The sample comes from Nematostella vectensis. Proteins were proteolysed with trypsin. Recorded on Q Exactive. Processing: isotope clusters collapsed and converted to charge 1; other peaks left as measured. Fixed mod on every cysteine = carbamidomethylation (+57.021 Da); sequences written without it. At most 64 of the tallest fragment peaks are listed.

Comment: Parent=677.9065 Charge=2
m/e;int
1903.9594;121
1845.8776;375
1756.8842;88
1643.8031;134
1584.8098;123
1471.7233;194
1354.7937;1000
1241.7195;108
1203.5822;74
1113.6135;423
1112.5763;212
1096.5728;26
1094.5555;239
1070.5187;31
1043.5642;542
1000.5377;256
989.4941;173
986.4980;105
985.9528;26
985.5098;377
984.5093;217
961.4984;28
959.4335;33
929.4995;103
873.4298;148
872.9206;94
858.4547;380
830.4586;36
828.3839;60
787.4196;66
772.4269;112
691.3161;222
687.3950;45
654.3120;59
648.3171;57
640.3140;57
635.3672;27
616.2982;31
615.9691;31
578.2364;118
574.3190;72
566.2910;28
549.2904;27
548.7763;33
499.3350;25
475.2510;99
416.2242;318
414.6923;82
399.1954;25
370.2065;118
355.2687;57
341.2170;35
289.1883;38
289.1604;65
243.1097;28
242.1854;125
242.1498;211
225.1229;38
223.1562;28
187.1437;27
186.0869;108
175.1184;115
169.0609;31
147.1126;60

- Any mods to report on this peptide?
  No, nothing to report.

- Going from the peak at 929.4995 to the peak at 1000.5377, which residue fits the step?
  The gap comes to 71.0382. The residue that fits is alanine (A), residue mass 71.0371.

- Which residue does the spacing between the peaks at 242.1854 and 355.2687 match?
  That is a gap of 113.0833, so it matches leucine or isoleucine (L/I) (residue mass 113.0841).

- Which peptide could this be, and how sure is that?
  LKLANQLVGEAAK
P(correct): 0.99

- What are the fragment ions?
  147.1126: y1; 289.1883: y3; 475.2510: y5; 574.3190: y6; 687.3950: y7; 929.4995: y9; 1000.5377: y10; 1113.6135: y11; 1241.7195: y12; 242.1854: b2; 355.2687: b3; 1354.7937: p

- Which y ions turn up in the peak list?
  y1, y3, y5, y6, y7, y9, y10, y11 and y12.

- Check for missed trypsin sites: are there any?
  Cleavage was missed after K2, for a total of 1.

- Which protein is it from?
  BRO1 domain-containing protein (NEMVEDRAFT_v1g181204, A7RRP2), residues 277 to 289.

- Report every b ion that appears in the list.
  b2 and b3.